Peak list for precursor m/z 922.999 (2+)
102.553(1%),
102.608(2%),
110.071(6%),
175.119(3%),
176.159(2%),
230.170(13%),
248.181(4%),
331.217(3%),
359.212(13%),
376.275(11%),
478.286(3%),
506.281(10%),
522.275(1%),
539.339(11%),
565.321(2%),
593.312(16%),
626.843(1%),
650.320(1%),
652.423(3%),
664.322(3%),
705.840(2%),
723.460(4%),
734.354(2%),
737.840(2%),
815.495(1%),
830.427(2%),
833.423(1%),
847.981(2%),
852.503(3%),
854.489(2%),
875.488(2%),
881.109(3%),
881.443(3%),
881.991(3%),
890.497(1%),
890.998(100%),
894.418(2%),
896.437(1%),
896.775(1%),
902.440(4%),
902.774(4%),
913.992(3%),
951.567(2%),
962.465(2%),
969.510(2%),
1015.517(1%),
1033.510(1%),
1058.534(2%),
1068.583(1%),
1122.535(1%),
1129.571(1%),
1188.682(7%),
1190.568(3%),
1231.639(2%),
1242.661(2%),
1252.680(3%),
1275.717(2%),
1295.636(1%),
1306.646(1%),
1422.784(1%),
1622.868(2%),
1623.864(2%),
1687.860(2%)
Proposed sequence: (+229.16)-EFSPGM(+15.99)VEAIYK(+229.16)
Estimated probability: 0.99
Next best: none found
Calculated monoisotopic mass: 1843.9796 Da
Matched intensity: 74%
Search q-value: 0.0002
Protein: Pyruvate:ferredoxin oxidoreductase (nifJ, A0ABX6NC80)
Position in protein: 368-379
Organism: Oceanidesulfovibrio marinus
Fragment assignments: 376.275 = y1 | 539.339 = y2 | 652.423 = y3 | 723.460 = y4 | 852.503 = y5 | 951.567 = y6 | 1252.680 = y9 | 626.843 = y9^2+ | 359.212 = b1 | 506.281 = b2 | 593.312 = b3 | 894.418 = b6 | 1122.535 = b8 | 1306.646 = b10 | 1188.682 = y9-64 | 1275.717 = y10-64 | 1422.784 = y11-64 | 830.427 = b6-64 | 1058.534 = b8-64 | 1129.571 = b9-64 | 1242.661 = b10-64 | 331.217 = a1 | 478.286 = a2 | 565.321 = a3 | 890.998 = p-64^2+ | 913.992 = p-18^2+ | 230.170 = cleaved tag
Probably co-isolated: (+229.16)-EYPDVELDHM(+15.99)YVDNAAM(+15.99)QLVR, 3+, precursor 923.77. Ions: 175.119 = y1 | 522.275 = b2 | 734.354 = b4 | 833.423 = b5 | 962.465 = b6 | 1033.510 = y9 | 1295.636 = y11

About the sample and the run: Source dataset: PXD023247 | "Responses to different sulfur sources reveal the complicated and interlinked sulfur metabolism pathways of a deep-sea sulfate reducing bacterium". The sample was obtained from Oceanidesulfovibrio marinus. Sample conditions: run type: fraction series; strain: CS1; material: cells. Proteolysis was carried out with trypsin. Instrument = Q Exactive Plus; fragmentation = HCD.